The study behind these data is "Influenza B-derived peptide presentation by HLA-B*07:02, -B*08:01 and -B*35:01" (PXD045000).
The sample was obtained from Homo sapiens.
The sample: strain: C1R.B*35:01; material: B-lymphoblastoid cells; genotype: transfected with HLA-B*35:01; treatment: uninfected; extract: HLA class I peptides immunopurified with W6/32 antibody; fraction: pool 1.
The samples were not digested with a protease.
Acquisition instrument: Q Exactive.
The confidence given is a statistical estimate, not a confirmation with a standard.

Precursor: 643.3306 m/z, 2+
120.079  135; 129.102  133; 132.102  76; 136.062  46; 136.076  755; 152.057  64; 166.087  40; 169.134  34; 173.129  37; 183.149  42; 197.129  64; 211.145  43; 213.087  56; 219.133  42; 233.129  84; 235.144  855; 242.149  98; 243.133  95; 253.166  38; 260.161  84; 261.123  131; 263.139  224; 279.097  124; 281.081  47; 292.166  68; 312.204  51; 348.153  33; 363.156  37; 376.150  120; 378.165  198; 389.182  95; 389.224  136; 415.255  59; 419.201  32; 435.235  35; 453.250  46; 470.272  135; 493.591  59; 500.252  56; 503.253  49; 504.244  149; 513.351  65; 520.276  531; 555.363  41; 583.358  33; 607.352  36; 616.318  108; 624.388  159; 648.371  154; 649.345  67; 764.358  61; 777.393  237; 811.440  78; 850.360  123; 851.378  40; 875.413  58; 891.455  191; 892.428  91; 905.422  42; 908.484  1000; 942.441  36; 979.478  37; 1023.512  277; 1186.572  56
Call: VYDPYKPYQL (confidence 99%)
Mods: none
Molecular formula: C63H88N12O17
Mass error: +5.9 ppm
Intensity explained: 70%
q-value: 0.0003
Protein match: Conserved oligomeric Golgi complex subunit 7 (COG7, P83436)
Order not shown by the fragments: P7-Y8
Fragment annotation:
132.102,y(1)
136.076,imm Y
213.087,internal DP
233.129,internal PY-CO
235.144,a(2)
242.149,y(2)-H2O
243.133,y(2)-NH3
260.161,y(2)
261.123,internal PY
263.139,b(2)
279.097,internal YD
292.166,internal YK
376.150,internal YDP
378.165,b(3)
389.182,internal PYQ
503.253,y(4)-NH3
504.244,internal DPYK
520.276,y(4)
648.371,y(5)
777.393,internal PYKPYQ
811.440,y(6)
891.455,y(7)-NH3
908.484,y(7)
1023.512,y(8)
1186.572,y(9)